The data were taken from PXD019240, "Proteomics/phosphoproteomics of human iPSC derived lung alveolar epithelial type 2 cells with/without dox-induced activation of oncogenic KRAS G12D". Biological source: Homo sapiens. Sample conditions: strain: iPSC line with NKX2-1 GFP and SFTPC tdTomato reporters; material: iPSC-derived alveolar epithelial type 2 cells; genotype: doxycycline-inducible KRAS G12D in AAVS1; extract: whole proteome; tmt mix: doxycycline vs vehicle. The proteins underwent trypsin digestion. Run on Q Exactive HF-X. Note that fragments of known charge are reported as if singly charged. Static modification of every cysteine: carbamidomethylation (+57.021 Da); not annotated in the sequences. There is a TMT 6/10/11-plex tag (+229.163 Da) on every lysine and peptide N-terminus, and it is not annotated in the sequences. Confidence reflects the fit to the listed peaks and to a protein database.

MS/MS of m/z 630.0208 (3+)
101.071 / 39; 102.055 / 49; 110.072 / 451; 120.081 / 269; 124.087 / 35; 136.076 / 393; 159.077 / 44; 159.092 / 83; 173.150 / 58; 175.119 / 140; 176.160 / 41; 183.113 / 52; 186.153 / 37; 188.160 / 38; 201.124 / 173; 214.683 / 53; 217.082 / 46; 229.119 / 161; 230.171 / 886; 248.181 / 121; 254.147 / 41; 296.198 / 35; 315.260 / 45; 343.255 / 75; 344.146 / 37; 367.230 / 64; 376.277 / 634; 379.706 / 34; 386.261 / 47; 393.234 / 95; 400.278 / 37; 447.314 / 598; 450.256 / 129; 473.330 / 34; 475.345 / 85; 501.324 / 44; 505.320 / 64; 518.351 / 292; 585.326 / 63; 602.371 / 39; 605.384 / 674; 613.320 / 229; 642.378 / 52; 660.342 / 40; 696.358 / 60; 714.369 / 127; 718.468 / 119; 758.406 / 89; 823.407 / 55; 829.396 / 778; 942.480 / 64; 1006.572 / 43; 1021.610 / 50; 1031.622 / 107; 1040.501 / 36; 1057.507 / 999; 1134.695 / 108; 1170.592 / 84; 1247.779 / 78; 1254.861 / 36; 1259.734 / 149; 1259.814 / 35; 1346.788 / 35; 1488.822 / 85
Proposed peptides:
- YGYTDIDLLSAAK 99%
Molecular formula: C81[13C]8H140N16[15N]2O26; Calculated mass: 1887.0395 Da; Backbone bonds with an ion: 12 of 12; Protein: TGF-beta-activated kinase 1 and MAP3K7-binding protein 1 (TAB1, Q15750); Measured neutral mass: 1887.041 Da
Peaks accounted for: 136.076: imm. Y; 159.077: internal-SA; 183.113: internal-LS-H2O; 201.124: internal-LS; 217.082: internal-TD; 229.119: internal-DI; 230.171: cleaved tag; 344.146: internal-DID; 376.277: y1; 393.234: b1; 447.314: y2; 450.256: b2; 501.324: y3-NH3; 518.351: y3; 585.326: a3; 605.384: y4; 613.320: b3; 696.358: b4-H2O; 714.369: b4; 718.468: y5; 829.396: b5; 942.480: b6; 1057.507: b7; 1170.592: b8